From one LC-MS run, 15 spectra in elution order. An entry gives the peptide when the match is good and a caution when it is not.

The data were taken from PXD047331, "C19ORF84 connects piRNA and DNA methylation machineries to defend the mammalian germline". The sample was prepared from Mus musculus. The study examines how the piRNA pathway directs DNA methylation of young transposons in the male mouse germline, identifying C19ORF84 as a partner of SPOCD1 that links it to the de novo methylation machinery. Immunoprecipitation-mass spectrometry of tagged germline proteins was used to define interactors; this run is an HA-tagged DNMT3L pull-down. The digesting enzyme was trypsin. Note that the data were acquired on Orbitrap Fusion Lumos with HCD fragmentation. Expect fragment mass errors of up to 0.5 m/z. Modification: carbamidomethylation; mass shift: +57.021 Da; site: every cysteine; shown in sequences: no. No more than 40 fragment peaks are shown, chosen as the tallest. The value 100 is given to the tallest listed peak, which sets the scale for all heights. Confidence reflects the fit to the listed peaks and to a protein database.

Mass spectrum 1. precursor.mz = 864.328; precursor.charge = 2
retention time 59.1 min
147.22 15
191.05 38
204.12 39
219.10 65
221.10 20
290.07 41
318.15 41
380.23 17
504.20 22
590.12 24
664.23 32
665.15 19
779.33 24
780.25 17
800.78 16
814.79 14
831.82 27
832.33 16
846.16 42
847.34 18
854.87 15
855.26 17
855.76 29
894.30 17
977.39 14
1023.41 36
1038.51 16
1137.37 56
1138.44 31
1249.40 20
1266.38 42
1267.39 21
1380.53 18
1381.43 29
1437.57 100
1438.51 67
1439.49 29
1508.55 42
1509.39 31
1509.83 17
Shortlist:
1. M(ox)AAGNENEDDCWNGK at M+1 - 0.99
PTMs: oxidation on M1
Molecular formula: C67H99N21O29S2
What each peak is: 147.22 = y1, 191.05 = a2, 204.12 = y2, 219.10 = b2, 290.07 = b3, 318.15 = y3, 504.20 = y4, 590.12 = b6, 664.23 = y5, 779.33 = y6, 854.87 = p-H2O^2+, 855.76 = p-NH3^2+, 894.30 = y7, 1023.41 = y8, 1137.37 = y9, 1138.44 = y9 M+1, 1249.40 = y10-NH3, 1266.38 = y10, 1267.39 = y10 M+1, 1380.53 = y11, 1381.43 = a12, 1437.57 = y12, 1438.51 = y12 M+1, 1508.55 = y13, 1509.39 = y13 M+1

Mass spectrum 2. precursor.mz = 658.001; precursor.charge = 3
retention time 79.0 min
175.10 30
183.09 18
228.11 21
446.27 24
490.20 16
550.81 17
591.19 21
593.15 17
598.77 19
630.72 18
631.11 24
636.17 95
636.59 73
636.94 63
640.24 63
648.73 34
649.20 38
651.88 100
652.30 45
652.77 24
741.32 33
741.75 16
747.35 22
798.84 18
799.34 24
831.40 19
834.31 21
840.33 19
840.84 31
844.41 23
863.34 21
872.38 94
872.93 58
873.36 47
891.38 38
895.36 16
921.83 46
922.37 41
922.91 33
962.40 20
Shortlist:
1. KVFDTALSM(ox)AGSSELKDR at M+1 - 0.99
PTMs: oxidation on M9
Molecular formula: C83H139N23O30S
What each peak is: 175.10 = y1, 228.11 = b2, 446.27 = y8^2+, 490.20 = b4, 591.19 = b5, 598.77 = y11^2+, 651.88 = p-H2O^3+, 741.32 = y14^2+, 747.35 = y6, 799.34 = y15^2+, 834.31 = y7, 844.41 = b8-H2O, 863.34 = y16-H2O^2+, 872.38 = y16^2+, 891.38 = y8, 921.83 = y17^2+, 962.40 = y9

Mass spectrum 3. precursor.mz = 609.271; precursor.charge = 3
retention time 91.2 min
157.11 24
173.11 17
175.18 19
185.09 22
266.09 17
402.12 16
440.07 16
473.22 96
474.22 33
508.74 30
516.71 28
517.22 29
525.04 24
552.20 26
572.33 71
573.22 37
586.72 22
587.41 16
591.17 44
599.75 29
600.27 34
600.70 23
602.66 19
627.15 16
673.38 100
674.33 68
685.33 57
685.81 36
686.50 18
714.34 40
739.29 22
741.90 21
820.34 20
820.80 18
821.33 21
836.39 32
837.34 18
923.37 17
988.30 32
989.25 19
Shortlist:
1. YDM(ox)VTDCSYTVAQVR at M+2 - 0.99
PTMs: oxidation on M3
Molecular formula: C76H118N20O28S2
What each peak is: 157.11 = y1-H2O, 175.18 = y1, 402.12 = y3, 473.22 = y4, 474.22 = y4 M+1, 525.04 = b4, 572.33 = y5, 600.27 = y10^2+, 602.66 = p-H2O^3+, 627.15 = b10^2+, 673.38 = y6, 836.39 = y7, 837.34 = y7 M+1, 923.37 = y8, 988.30 = b8, 989.25 = b8 M+1

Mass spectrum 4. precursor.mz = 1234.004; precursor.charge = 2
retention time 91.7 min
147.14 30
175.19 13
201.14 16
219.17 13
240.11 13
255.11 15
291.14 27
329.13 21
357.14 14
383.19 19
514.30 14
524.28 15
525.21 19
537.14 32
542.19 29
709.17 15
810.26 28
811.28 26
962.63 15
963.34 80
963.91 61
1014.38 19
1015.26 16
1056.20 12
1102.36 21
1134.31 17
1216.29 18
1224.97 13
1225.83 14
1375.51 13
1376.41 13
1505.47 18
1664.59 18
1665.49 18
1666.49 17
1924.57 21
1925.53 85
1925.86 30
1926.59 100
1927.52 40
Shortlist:
1. LSGVGQPYCECN(deam)SGFTGDSCDR - 0.85
PTMs: deamidation on N12
Molecular formula: C98H147N29O40S3
What each peak is: 175.19 = y1, 201.14 = b2, 240.11 = b3-H2O, 329.13 = a4, 357.14 = b4, 514.30 = a6, 524.28 = b6-H2O, 525.21 = b6-NH3, 537.14 = y4, 542.19 = b6, 709.17 = y6, 810.26 = y7, 963.34 = y16^2+, 1014.38 = y9, 1056.20 = y18^2+, 1134.31 = y20^2+, 1216.29 = y11, 1224.97 = p-H2O^2+, 1376.41 = y12, 1505.47 = y13, 1665.49 = y14, 1666.49 = y14 M+1, 1925.53 = y16

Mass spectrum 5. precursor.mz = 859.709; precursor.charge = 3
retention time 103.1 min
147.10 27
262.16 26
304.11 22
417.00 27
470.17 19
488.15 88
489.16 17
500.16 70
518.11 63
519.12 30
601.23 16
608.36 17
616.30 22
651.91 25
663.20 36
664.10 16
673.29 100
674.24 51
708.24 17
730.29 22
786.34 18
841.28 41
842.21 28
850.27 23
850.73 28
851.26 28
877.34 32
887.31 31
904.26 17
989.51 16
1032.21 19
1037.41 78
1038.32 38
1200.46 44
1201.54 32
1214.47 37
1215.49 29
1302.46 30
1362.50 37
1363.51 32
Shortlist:
1. APSENWAM(ox)EGGTDPETTLPGAEDGK at M+1 - 0.80
2. APSEN(deam)WAM(ox)EGGTDPETTLPGAEDGK - 0.05
The 1 Da shift has two readings: isotope or deamidation.
What each peak is under the best match: 147.10 = y1, 673.29 = y7, 674.24 = y7 M+1, 730.29 = b14^2+, 786.34 = y8, 887.31 = y9, 1032.21 = b9, 1214.47 = y12, 1362.50 = b13, 1363.51 = b13 M+1

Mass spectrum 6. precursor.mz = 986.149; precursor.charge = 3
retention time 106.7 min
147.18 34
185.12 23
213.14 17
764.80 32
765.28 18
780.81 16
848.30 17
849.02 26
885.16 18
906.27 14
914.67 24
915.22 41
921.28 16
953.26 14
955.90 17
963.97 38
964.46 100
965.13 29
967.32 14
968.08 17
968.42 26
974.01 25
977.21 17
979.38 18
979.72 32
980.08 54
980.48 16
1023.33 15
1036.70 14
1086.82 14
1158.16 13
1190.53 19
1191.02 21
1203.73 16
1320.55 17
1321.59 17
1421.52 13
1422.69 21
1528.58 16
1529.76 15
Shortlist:
1. VIAQYHAVM(ox)NDHHTSEEELLAIFNR at M+3 - 0.40
2. VIAQYHAVM(ox)NDHHTSEEELLAIFN(deam)R at M+2 - 0.10
The 1 Da shift has two readings: isotope or deamidation.
What each peak is under the best match: 185.12 = a2, 213.14 = b2, 765.28 = b7-H2O, 848.30 = y14^2+ or y21^3+, 906.27 = y15^2+, 914.67 = y23^3+, 979.38 = p-H2O^3+, 1036.70 = y17^2+, 1190.53 = y20^2+, 1320.55 = y11, 1321.59 = y11 M+1, 1421.52 = y12

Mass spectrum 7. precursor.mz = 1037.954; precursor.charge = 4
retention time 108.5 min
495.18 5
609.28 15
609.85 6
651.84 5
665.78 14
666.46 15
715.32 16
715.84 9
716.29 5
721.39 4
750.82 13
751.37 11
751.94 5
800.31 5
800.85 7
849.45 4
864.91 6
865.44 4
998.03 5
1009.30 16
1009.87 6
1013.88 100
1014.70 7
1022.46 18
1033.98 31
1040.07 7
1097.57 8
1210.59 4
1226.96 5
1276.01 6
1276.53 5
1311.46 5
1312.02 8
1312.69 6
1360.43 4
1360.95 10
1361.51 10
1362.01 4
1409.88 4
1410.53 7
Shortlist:
1. CGSGPVHISGQHLVAVEEDAES(ph)EDEDEEDVKLLGM(ox)SGK - 0.70
What each peak is: 495.18 = y5, 609.28 = b12^2+, 665.78 = b13^2+, 715.32 = b14^2+, 721.39 = y7, 750.82 = b15^2+, 800.31 = b16^2+, 849.45 = y8, 864.91 = b17^2+, 1013.88 = p-H3PO4^4+, 1022.46 = b20^2+, 1040.07 = y19-H3PO4^2+, 1097.57 = y20-H3PO4^2+, 1312.69 = b13-H2O, 1360.43 = y24^2+, 1361.51 = y25-H3PO4^2+

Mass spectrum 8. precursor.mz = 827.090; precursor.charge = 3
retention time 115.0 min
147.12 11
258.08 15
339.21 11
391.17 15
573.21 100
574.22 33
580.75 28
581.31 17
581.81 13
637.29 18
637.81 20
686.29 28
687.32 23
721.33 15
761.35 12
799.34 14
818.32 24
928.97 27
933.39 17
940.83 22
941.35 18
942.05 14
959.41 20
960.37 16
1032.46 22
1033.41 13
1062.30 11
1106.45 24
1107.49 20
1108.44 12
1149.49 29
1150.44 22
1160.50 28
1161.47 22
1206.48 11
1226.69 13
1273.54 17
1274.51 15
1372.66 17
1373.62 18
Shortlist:
1. AIQVHGDPDVQLVM(ox)CILPSNQK at M+1 - 0.99
PTMs: oxidation on M14
Molecular formula: C106H176N30O34S2
What each peak is: 147.12 = y1, 258.08 = y2-NH3, 573.21 = y5, 574.22 = y5 M+1, 580.75 = b11^2+, 637.81 = b12^2+, 686.29 = y6, 721.33 = b7, 799.34 = y7, 818.32 = b8, 933.39 = b9, 941.35 = y8-H2O, 959.41 = y8, 1032.46 = b10, 1033.41 = b10 M+1, 1106.45 = y9, 1107.49 = y9 M+1, 1160.50 = b11, 1161.47 = b11 M+1, 1273.54 = b12, 1274.51 = b12 M+1, 1372.66 = b13

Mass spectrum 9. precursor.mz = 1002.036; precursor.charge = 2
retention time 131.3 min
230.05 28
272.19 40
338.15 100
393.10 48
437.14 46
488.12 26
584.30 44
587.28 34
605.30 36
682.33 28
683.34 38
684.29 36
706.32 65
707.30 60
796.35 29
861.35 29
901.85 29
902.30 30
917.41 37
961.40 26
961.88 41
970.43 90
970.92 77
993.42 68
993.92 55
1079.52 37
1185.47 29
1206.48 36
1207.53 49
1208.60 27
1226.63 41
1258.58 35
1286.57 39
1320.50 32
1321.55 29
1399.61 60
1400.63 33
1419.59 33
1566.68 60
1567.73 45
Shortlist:
1. SLHVFVLGEWQ(deam)PLEYGK - 0.40
2. SLHVFVLGEWQPLEYGK at M+1 - 0.05
The 1 Da shift has two readings: isotope or deamidation.
What each peak is under the best match: 338.15 = b3, 437.14 = b4, 584.30 = b5, 683.34 = b6, 706.32 = y6, 796.35 = b7, 902.30 = y15^2+, 993.92 = p-NH3^2+, 1207.53 = y10, 1208.60 = y10 M+1, 1320.50 = y11, 1321.55 = y11 M+1, 1419.59 = y12, 1566.68 = y13, 1567.73 = y13 M+1

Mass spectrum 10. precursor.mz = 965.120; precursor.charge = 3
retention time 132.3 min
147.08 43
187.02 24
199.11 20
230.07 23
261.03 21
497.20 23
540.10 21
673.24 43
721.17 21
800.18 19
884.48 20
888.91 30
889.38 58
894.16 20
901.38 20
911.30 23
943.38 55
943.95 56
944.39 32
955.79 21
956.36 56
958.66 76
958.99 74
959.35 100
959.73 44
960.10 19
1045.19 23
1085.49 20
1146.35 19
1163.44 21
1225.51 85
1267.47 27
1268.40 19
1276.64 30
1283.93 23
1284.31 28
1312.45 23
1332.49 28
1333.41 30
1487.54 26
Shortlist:
1. QTEEDCEDPERQVLFDDIGQSLIR at M+1 - 0.80
What each peak is: 230.07 = b2, 673.24 = y6, 800.18 = b13-H2O^2+ or b13-NH3^2+, 884.48 = y8-NH3, 888.91 = y22^3+, 901.38 = y8, 943.95 = y16^2+, 958.66 = p-H2O^3+, 1045.19 = b17-H2O^2+, 1163.44 = y10, 1267.47 = y21^2+, 1276.64 = y11, 1332.49 = y22^2+

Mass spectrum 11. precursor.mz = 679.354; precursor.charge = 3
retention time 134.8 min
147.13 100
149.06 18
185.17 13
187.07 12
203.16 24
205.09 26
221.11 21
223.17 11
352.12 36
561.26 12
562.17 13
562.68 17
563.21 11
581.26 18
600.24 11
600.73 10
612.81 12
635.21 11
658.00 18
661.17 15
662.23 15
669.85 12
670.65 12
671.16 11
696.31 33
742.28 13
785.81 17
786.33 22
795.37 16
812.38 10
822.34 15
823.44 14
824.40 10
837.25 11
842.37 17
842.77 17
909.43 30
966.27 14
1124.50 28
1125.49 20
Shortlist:
1. M(ox)GFLSFLVSQNVDGLHVR at M+1 - 0.99
PTMs: oxidation on M1
Molecular formula: C91H143N25O26S
What each peak is: 187.07 = b2-H2O, 205.09 = b2, 352.12 = b3, 562.68 = y10^2+, 581.26 = y5, 612.81 = y11^2+, 696.31 = y6, 742.28 = y13^2+, 786.33 = y14^2+, 795.37 = y7, 812.38 = b7, 842.77 = y15^2+, 909.43 = y8, 1124.50 = y10, 1125.49 = y10 M+1

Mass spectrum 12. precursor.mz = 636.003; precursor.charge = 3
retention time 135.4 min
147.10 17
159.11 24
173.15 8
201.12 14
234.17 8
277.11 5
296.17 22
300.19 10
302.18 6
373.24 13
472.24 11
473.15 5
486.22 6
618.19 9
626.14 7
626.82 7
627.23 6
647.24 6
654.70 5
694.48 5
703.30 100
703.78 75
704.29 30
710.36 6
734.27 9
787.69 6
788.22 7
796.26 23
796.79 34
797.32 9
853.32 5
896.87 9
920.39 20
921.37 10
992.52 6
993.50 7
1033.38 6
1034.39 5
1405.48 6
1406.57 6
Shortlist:
1. LSLWPGFAISVSHFESK at M+1 - 0.99
PTMs: none
Molecular formula: C91H133N21O24
What each peak is: 147.10 = y1, 159.11 = W immonium, 173.15 = a2, 201.12 = b2, 234.17 = y2, 296.17 = b3-H2O, 472.24 = a4, 626.82 = y11^2+, 647.24 = y5, 654.70 = y12^2+, 694.48 = y13-H2O^2+, 703.30 = y13^2+, 734.27 = y6, 796.79 = y14^2+, 896.87 = y16^2+, 920.39 = y8, 921.37 = y8 M+1, 1033.38 = y9, 1034.39 = y9 M+1

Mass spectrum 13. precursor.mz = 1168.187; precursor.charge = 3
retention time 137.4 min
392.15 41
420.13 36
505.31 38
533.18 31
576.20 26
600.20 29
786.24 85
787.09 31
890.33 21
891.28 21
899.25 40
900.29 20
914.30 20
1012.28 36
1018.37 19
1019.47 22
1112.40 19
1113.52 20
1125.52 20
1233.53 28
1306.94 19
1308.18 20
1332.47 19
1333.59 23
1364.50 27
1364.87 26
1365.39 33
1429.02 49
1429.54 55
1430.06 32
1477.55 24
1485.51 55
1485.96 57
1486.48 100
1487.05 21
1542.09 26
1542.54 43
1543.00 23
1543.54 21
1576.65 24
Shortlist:
1. AGAGYILEDFNEAQCN(deam)TAYQCLLIADQHCR - 0.55
2. AGAGYILEDFNEAQ(deam)CNTAYQCLLIADQHCR - 0.20
3. AGAGYILEDFN(deam)EAQCNTAYQCLLIADQHCR - 0.05
4. AGAGYILEDFNEAQCNTAYQ(deam)CLLIADQHCR - 0.05
The site of the modification is ambiguous.
What each peak is under the best match: 392.15 = a5, 420.13 = b5, 533.18 = b6, 576.20 = b11^2+, 600.20 = y4, 786.24 = y6, 787.09 = y6 M+1, 890.33 = b9, 899.25 = y7, 900.29 = y7 M+1, 1012.28 = y16^2+ or y8, 1019.47 = b10-H2O, 1112.40 = y18^2+, 1125.52 = y9, 1233.53 = y20^2+, 1306.94 = y21^2+, 1333.59 = b13-H2O, 1364.50 = y22^2+, 1429.54 = y23^2+, 1485.96 = y24^2+, 1542.54 = y25^2+, 1576.65 = y12

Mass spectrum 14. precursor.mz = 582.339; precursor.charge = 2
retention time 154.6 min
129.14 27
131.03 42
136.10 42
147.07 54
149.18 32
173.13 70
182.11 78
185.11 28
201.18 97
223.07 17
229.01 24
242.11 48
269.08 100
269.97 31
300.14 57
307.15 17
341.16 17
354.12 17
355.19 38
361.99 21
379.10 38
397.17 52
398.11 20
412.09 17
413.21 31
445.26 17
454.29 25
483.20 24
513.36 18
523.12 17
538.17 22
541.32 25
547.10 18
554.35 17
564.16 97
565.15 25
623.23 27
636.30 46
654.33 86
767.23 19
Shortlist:
1. SLVLQLIQSY - 0.99
PTMs: none
Molecular formula: C54H90N12O16
Termini: one end was not made by the enzyme
What each peak is: 136.10 = Y immonium, 173.13 = a2, 182.11 = y1, 201.18 = b2, 269.08 = y2, 300.14 = b3, 397.17 = y3, 413.21 = b4, 541.32 = b5, 623.23 = y5, 654.33 = b6

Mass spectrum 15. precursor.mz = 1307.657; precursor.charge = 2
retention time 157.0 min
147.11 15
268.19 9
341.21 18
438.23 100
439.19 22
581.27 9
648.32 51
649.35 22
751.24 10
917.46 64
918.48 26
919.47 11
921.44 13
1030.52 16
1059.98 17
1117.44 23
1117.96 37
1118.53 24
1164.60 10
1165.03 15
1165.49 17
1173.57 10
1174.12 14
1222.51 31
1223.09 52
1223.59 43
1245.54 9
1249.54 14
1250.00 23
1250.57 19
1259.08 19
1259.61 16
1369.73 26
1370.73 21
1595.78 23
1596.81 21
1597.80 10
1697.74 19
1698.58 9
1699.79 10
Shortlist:
1. GIPLPTGDTS(ph)PEPELLPGDPLPPPK - 0.90
2. GIPLPTGDT(ph)SPEPELLPGDPLPPPK - 0.05
The site of the modification is ambiguous.
PTMs: phosphorylation on S10
Molecular formula: C116H185N26O40P
What each peak is under the best match: 147.11 = y1, 268.19 = b3, 341.21 = y3, 438.23 = y4, 439.19 = y4 M+1, 648.32 = y6, 649.35 = y6 M+1, 751.24 = b8, 917.46 = y9, 918.48 = y9 M+1, 921.44 = b10-H3PO4, 1030.52 = y10, 1059.98 = y20-H2O^2+, 1117.96 = y21^2+, 1165.03 = y22-H2O^2+, 1173.57 = y23-H3PO4^2+, 1174.12 = y22^2+, 1223.09 = y23^2+, 1245.54 = b12, 1259.08 = p-H3PO4^2+, 1369.73 = y13, 1370.73 = y13 M+1, 1595.78 = y15, 1596.81 = y15 M+1, 1697.74 = b16, 1698.58 = b16 M+1